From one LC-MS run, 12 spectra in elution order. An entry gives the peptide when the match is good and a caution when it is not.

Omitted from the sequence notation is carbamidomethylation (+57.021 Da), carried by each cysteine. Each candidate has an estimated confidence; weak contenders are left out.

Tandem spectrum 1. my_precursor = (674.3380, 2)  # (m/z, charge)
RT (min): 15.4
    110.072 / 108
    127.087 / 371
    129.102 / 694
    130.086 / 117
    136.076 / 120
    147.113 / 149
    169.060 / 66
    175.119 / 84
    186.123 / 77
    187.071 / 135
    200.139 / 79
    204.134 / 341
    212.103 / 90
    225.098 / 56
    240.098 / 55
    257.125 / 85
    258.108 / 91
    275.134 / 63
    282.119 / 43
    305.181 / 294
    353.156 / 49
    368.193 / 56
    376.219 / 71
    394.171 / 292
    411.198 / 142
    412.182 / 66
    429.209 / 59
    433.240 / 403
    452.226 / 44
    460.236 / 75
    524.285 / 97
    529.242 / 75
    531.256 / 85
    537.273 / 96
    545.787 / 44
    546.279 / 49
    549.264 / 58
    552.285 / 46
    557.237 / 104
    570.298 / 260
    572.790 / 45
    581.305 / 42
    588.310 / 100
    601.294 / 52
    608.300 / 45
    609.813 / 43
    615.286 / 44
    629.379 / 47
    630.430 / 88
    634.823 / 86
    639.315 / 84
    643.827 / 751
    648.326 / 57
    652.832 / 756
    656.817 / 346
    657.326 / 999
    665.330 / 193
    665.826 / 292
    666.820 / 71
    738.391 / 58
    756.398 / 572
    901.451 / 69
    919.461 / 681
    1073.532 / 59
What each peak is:
110.072: immonium H
129.102: y1-H2O
130.086: y1-NH3
136.076: immonium Y
147.113: y1
169.060: b2-H2O
186.123: y2-H2O
187.071: b2
204.134: y2
225.098: internal SH
240.098: b3-H2O
258.108: b3
282.119: internal SHG
305.181: y3
353.156: internal SHGA
376.219: y4
411.198: b4-H2O
412.182: b4-NH3
429.209: b4
433.240: y5
460.236: y9++
537.273: y10-NH3++
545.787: y10++
552.285: y6-H2O
570.298: y6
572.790: y11-NH3++
581.305: y11++
609.813: y12++
639.315: y7-H2O
657.326: y7
665.330: p-H2O++
665.826: p-NH3++
738.391: y8-H2O
756.398: y8
901.451: y9-H2O
919.461: y9
1073.532: y10-NH3
Peptide call: EGAK[Carbamyl]YVSHGATGK
P(correct): 99%

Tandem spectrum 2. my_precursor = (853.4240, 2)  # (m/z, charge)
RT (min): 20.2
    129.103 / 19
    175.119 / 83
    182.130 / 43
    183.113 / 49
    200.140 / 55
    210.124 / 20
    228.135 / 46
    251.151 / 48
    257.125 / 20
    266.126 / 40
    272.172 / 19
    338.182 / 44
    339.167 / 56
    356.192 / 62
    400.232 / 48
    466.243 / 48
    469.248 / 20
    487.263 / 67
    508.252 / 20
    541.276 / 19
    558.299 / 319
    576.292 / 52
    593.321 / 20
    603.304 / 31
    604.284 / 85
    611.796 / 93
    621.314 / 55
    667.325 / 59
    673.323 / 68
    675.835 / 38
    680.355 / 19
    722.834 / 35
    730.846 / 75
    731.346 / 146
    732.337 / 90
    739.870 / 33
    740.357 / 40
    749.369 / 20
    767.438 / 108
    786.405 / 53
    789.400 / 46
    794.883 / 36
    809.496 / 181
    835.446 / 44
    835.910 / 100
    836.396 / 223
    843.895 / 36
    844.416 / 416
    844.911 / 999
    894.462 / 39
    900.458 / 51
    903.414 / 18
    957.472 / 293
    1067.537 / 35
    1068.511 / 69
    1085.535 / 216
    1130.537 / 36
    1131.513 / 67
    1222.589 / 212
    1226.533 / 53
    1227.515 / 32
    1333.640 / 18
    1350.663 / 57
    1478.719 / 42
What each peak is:
175.119: y1
200.140: a2
210.124: b2-H2O
228.135: b2
257.125: internal QQ
266.126: internal QH
338.182: b3-H2O
339.167: b3-NH3
356.192: b3
400.232: y4
466.243: b4-H2O
469.248: y5-H2O
487.263: y5
508.252: b9-H2O++
541.276: y6-NH3
558.299: y6
603.304: b5-H2O
604.284: b5-NH3
611.796: y12++
621.314: b5
667.325: y13-NH3++
673.323: y7
675.835: y13++
730.846: b14++
731.346: b6-H2O
732.337: b6-NH3
739.870: y14++
749.369: b6
786.405: y8
789.400: y15++
844.416: p-H2O++
844.911: p-NH3++
900.458: y9
903.414: b8-NH3
957.472: y10
1067.537: y11-H2O
1068.511: y11-NH3
1085.535: y11
1130.537: b10-H2O
1131.513: b10-NH3
1222.589: y12
1333.640: y13-NH3
1350.663: y13
1478.719: y14
Peptide call: QVQQHQGNLDASGPAR
P(correct): 99%

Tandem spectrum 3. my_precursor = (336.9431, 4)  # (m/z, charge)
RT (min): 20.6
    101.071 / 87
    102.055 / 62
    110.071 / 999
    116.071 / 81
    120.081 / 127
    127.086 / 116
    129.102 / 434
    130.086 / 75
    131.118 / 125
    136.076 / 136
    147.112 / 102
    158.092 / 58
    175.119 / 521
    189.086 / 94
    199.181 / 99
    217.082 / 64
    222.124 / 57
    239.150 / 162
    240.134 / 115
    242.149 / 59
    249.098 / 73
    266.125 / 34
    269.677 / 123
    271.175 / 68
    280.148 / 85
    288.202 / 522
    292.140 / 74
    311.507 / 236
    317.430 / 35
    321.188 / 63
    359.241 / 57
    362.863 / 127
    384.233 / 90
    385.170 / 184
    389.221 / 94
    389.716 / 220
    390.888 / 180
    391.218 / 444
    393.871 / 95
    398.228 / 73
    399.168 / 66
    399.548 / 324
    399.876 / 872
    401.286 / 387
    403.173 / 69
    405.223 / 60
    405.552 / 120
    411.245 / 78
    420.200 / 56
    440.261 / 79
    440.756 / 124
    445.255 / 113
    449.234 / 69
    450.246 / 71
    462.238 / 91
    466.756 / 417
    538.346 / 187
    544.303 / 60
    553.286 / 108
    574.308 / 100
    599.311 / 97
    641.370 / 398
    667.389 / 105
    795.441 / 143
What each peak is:
101.071: immonium Q
102.055: immonium E
110.071: immonium H
129.102: a1
158.092: y1-NH3
175.119: y1
266.125: internal HQ
269.677: y4++
271.175: y2-NH3
288.202: y2
311.507: y7+++
389.221: y6-H2O++
389.716: y6-NH3++
390.888: b9+++
398.228: y6++
401.286: y3
466.756: y7++
538.346: y4
667.389: y5
795.441: y6
Peptide call: [Carbamyl]-IQKHQEHILR
P(correct): 99%

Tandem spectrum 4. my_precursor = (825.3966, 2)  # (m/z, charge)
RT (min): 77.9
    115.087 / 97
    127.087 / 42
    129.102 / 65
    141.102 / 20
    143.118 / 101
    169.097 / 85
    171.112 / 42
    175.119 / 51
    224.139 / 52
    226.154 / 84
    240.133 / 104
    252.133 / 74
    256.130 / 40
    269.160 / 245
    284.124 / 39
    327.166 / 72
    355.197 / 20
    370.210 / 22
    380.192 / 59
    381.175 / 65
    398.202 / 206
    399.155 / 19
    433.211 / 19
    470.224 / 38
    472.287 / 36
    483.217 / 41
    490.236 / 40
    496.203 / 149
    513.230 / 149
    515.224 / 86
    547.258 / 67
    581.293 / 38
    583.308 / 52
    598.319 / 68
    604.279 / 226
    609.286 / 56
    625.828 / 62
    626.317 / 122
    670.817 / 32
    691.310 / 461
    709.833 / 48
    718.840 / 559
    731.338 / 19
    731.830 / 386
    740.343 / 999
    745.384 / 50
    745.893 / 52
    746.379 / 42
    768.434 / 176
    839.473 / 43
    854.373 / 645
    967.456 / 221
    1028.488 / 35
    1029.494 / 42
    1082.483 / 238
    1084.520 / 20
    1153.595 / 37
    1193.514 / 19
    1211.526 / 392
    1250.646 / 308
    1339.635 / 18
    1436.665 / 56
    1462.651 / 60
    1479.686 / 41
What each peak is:
175.119: y1
226.154: internal PK
355.197: internal PKE
433.211: y5
470.224: internal PKED
490.236: y6
547.258: y7
583.308: internal PKEDI
604.279: y8
609.286: b12++
691.310: y9
709.833: y15-H2O++
718.840: y15++
854.373: y10
967.456: y11
1029.494: b9-NH3
1082.483: y12
1193.514: y13-H2O
1211.526: y13
1436.665: y15
Peptide call: [Carbamyl]-AVPKEDIYSGGGGGGSR
P(correct): 95%

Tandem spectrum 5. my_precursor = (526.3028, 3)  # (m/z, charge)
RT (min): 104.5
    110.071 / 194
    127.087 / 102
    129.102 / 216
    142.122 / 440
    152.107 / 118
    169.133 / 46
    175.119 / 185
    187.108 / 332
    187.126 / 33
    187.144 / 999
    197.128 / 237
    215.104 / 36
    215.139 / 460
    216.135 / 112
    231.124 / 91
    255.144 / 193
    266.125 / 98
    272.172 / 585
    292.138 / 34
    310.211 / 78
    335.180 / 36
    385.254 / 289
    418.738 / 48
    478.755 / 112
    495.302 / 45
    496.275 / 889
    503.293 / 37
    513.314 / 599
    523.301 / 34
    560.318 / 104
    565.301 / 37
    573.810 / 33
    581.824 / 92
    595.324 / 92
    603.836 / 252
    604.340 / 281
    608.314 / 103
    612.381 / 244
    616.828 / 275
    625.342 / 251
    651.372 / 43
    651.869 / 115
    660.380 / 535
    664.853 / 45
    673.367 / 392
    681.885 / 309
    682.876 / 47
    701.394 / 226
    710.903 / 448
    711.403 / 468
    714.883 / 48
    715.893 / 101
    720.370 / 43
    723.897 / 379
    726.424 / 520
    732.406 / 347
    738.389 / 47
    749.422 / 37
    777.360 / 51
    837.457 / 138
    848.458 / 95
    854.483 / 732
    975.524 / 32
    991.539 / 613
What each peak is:
110.071: immonium H
175.119: y1
187.144: a2
197.128: b2-H2O
215.139: b2
255.144: y2-NH3
266.125: internal HQ
272.172: y2
310.211: b3-H2O
385.254: y3
495.302: y4-H2O
496.275: y8++
513.314: y4
581.824: y9++
612.381: y5
616.828: y10-NH3++
625.342: y10++
673.367: y11-NH3++
681.885: y11++
723.897: y12-NH3++
726.424: y6
732.406: y12++
837.457: y7-NH3
854.483: y7
991.539: y8
Peptide call: ITLSK[Carbamyl]HQNVQLPR
P(correct): 70%
Other contenders: [Carbamyl]-ITLSKHQNVQLPR, probability 25%
The fragments leave the site open.

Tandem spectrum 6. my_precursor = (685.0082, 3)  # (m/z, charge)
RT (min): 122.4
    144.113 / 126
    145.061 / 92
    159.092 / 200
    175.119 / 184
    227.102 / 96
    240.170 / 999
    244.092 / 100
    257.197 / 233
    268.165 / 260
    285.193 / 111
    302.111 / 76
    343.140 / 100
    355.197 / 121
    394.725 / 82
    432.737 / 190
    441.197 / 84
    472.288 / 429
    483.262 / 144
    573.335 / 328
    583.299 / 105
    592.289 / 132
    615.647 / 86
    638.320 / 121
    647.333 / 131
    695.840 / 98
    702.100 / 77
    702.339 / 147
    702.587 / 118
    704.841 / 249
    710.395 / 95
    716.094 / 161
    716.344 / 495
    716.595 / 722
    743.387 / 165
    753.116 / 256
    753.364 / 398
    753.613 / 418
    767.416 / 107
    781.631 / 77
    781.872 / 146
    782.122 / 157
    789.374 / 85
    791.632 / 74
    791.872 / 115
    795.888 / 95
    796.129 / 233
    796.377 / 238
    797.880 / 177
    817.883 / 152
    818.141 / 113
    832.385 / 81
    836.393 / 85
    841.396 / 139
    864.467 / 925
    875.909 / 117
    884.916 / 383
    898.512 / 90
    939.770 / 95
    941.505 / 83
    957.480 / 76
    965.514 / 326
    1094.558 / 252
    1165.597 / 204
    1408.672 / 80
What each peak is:
144.113: a1
159.092: immonium W
175.119: y1
244.092: internal DQ
257.197: a2
268.165: b2-NH3
285.193: b2
302.111: internal WD
355.197: b3-NH3
432.737: y8++
472.288: y4
483.262: y9++
573.335: y5
583.299: y11++
638.320: y12-H2O++
647.333: y12++
695.840: y13-H2O++
704.841: y13++
710.395: y6
767.416: y7
789.374: y14-NH3++
797.880: y14++
841.396: y15++
864.467: y8
875.909: y16-H2O++
884.916: y16++
965.514: y9
1094.558: y10
1165.597: y11
1408.672: y13
Peptide call: [Carbamyl]-KLSSWDQAETPGHTPSLR
P(correct): 99%

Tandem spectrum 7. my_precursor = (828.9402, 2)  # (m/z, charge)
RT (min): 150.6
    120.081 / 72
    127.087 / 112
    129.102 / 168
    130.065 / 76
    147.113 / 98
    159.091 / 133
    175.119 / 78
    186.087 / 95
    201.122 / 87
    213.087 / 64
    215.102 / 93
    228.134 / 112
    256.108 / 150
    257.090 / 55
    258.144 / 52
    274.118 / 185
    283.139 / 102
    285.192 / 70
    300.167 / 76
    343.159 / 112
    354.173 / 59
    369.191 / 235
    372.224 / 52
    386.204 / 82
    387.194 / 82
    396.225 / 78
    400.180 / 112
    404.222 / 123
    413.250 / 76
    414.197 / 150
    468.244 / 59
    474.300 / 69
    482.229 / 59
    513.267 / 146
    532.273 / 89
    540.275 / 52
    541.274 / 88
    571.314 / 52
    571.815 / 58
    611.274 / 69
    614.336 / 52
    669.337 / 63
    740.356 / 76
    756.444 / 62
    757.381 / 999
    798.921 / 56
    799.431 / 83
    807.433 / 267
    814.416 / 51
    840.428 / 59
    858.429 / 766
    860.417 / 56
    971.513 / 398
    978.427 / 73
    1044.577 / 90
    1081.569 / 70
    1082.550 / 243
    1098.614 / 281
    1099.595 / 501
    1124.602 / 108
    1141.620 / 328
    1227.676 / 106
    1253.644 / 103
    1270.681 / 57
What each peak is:
129.102: y1-H2O
147.113: y1
159.091: immonium W
201.122: internal SI
256.108: b2-H2O
258.144: y2-H2O
274.118: b2
285.192: internal IK[Carbamyl]
300.167: internal K[Carbamyl]Q
354.173: internal PQQ
369.191: b3-H2O
372.224: internal SIK[Carbamyl]
386.204: y3-H2O
413.250: internal IK[Carbamyl]Q
532.273: y4
541.274: b4-NH3
611.274: internal PQQQE
669.337: b5-NH3
740.356: y6-NH3
757.381: y6
840.428: y7-H2O
858.429: y7
971.513: y8
1081.569: y9-H2O
1082.550: y9-NH3
1270.681: y10
Peptide call: WSIK[Carbamyl]QITPQQQEK
P(correct): 85%
Other contenders: [Carbamyl]-WSIKQITPQQQEK, probability 15%
The fragments leave the site open.

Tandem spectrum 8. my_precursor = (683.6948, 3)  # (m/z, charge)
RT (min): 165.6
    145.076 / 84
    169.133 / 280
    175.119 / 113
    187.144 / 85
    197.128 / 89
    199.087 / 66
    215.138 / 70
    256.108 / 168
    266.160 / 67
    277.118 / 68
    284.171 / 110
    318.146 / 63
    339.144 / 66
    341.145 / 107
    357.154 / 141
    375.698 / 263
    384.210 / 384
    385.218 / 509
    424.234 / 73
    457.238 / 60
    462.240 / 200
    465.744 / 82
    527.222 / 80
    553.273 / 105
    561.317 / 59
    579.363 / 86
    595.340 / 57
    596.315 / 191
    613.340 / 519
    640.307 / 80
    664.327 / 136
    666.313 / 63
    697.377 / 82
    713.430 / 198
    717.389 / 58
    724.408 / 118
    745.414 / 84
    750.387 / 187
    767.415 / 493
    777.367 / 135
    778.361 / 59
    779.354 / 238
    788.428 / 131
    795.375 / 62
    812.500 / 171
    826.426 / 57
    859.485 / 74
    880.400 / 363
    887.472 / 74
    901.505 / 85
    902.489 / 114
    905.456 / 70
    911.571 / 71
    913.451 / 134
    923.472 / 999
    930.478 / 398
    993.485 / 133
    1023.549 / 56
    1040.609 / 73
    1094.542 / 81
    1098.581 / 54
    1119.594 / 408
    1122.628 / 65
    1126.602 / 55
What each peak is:
169.133: internal PV-CO
197.128: internal PV
266.160: y2-H2O
284.171: y2
341.145: internal PEN
375.698: b6-NH3++
384.210: b6++
462.240: y7++
465.744: b7++
527.222: internal PENW
640.307: internal PENWL
697.377: y5
750.387: b6-NH3
767.415: b6
777.367: internal PENWLH
826.426: y6
902.489: a7
905.456: y7-H2O
913.451: b7-NH3
923.472: y7
930.478: b7
1119.594: y9
1126.602: b9
Peptide call: [Carbamyl]-RLDPNKYPVPENWLHK
P(correct): 55%
Other contenders: RLDPNK[Carbamyl]YPVPENWLHK, probability 35%
The fragments leave the site open.

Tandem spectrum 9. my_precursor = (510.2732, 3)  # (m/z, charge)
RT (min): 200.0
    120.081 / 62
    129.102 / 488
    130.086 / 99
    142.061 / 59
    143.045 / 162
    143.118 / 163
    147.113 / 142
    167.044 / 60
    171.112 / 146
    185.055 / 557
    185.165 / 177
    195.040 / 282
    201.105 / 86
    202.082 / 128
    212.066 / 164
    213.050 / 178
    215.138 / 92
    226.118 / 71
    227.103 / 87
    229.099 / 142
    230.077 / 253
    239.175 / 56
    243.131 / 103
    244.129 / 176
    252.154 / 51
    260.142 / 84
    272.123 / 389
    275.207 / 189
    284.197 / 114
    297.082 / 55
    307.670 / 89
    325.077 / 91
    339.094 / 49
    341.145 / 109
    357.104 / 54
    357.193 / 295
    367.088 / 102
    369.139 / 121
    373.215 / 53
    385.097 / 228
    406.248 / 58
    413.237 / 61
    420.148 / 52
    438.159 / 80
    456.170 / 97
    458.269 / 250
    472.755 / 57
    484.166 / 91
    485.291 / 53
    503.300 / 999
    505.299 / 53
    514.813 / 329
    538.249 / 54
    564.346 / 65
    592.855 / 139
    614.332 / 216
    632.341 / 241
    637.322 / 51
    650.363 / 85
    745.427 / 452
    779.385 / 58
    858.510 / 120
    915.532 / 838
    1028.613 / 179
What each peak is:
129.102: y1-H2O
130.086: y1-NH3
143.118: internal IG-CO
147.113: y1
171.112: internal IG
201.105: internal PM-CO
202.082: a2
212.066: b2-H2O
213.050: b2-NH3
215.138: internal LE-CO
227.103: internal EP
229.099: internal PM
230.077: b2
243.131: internal LE
252.154: y4++
260.142: internal MK
272.123: internal N[Deamidated]GV
275.207: y2
284.197: internal IGL
307.670: y5-H2O++
357.193: internal PMK
373.215: y6++
385.097: b4-NH3
406.248: y3
413.237: internal GLLE
458.269: y8++
484.166: b5-NH3
485.291: y4-H2O
503.300: y4
514.813: y9++
564.346: y10++
592.855: y11++
614.332: y5-H2O
632.341: y5
650.363: y12++
745.427: y6
858.510: y7
915.532: y8
1028.613: y9
Peptide call: DNN[Deamidated]GVIGLLEPMKK
P(correct): 99%

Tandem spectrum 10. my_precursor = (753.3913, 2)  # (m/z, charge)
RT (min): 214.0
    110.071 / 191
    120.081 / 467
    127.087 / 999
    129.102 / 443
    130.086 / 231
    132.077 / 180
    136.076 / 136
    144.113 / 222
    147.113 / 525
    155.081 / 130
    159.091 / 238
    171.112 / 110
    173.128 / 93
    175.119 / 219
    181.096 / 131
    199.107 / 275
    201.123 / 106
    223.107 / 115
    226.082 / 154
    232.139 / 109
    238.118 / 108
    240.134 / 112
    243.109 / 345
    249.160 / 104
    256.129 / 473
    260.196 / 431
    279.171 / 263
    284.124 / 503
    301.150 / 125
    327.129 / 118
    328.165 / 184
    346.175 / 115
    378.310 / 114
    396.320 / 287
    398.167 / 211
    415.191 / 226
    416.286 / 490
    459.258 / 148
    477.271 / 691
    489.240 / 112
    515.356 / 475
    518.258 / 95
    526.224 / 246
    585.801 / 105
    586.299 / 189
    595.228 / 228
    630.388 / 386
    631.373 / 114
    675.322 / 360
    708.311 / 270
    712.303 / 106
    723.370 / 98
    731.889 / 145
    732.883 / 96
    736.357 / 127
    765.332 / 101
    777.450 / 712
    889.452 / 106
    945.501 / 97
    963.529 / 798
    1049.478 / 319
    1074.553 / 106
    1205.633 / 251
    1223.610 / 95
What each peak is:
120.081: immonium F
129.102: y1-H2O
130.086: y1-NH3
144.113: a1
147.113: y1
159.091: immonium W
243.109: internal NQ
260.196: y2
284.124: b2-NH3
301.150: b2
398.167: b3-NH3
415.191: b3
416.286: y4
515.356: y5
526.224: b4-NH3
712.303: b5-NH3
777.450: y7
963.529: y8
1074.553: y9-NH3
1205.633: y10
Peptide call: [Carbamyl]-KENQWFDVGVIK
P(correct): 98%

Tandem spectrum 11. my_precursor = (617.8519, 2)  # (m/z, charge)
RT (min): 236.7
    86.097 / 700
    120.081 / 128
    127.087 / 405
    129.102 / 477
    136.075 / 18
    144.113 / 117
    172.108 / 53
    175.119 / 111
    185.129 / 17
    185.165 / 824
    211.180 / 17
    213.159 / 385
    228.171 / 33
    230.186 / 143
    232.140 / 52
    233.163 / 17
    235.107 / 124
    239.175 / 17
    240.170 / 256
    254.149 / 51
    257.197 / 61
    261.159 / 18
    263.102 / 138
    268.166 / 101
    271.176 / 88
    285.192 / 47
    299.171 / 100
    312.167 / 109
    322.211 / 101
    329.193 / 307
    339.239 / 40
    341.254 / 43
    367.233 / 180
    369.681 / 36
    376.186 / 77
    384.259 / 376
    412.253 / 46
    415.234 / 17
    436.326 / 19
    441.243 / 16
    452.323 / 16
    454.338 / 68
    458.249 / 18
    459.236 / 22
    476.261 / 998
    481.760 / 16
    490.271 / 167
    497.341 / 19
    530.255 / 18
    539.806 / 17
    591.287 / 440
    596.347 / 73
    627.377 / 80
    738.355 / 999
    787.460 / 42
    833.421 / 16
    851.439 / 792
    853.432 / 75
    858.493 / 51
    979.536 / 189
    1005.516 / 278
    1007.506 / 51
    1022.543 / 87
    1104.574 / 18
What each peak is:
86.097: immonium L/I
120.081: immonium F
129.102: a1
175.119: y1
228.171: a2
232.140: y2
233.163: internal LF-CO
235.107: internal FD-CO
261.159: internal LF
263.102: internal FD
312.167: y3-NH3
329.193: y3
341.254: internal VKL
367.233: b3-NH3
369.681: y6++
376.186: internal LFD
384.259: b3
458.249: y4-H2O
459.236: y4-NH3
476.261: y4
481.760: y8-NH3++
490.271: y8++
497.341: b4
539.806: y9++
591.287: y5
738.355: y6
833.421: y7-H2O
851.439: y7
979.536: y8
Peptide call: [Carbamyl]-LVKLFDFPGR
P(correct): 99%

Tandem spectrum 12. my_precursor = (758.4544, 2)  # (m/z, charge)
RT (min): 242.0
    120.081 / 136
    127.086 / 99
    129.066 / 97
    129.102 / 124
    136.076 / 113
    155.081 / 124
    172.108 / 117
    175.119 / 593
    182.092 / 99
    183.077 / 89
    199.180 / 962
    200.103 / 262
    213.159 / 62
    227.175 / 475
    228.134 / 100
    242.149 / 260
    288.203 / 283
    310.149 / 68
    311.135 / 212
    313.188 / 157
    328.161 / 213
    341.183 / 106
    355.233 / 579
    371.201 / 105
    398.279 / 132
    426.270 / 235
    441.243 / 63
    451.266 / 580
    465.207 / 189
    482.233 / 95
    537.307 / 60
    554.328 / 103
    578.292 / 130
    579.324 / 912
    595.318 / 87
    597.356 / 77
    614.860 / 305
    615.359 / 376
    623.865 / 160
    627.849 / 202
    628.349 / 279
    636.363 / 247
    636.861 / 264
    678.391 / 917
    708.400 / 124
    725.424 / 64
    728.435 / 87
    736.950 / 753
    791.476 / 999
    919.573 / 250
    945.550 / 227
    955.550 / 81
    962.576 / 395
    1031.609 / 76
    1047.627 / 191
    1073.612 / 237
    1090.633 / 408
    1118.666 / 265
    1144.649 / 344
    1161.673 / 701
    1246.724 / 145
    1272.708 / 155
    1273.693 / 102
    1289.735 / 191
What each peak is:
136.076: immonium Y
172.108: internal QA-CO
175.119: y1
199.180: a2
200.103: internal QA
213.159: internal LV
227.175: b2
228.134: internal VQ
242.149: internal LQ
288.203: y2
313.188: internal LQA
328.161: internal QAQ
355.233: b3
371.201: internal AQK[Carbamyl]
426.270: b4
441.243: internal LQAQ
451.266: y3
537.307: b5-NH3
554.328: b5
579.324: y4
614.860: b10++
615.359: b10++ M+1
636.861: y10-NH3++
678.391: y5
708.400: b6-NH3
725.424: b6
791.476: y6
919.573: b8-H2O
945.550: y7-NH3
962.576: y7
1047.627: b9-H2O
1073.612: y8-NH3
1090.633: y8
1144.649: y9-NH3
1161.673: y9
1272.708: y10-NH3
1289.735: y10
Peptide call: LLQAQK[Carbamyl]LVQYLR
P(correct): 99%

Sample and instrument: Sampled organism(s): Homo sapiens. Nuclear extracts pulled down with allele-specific DNA baits, dimethyl labelled or label-free, digested; nanoLC-MS/MS on Q Exactive. Nuclear proteome by FASP and strong anion exchange fractionation, 4 h gradient. Sample conditions: strain: LoVo. The protein sample was treated with trypsin for digestion. The method of fragmentation was HCD.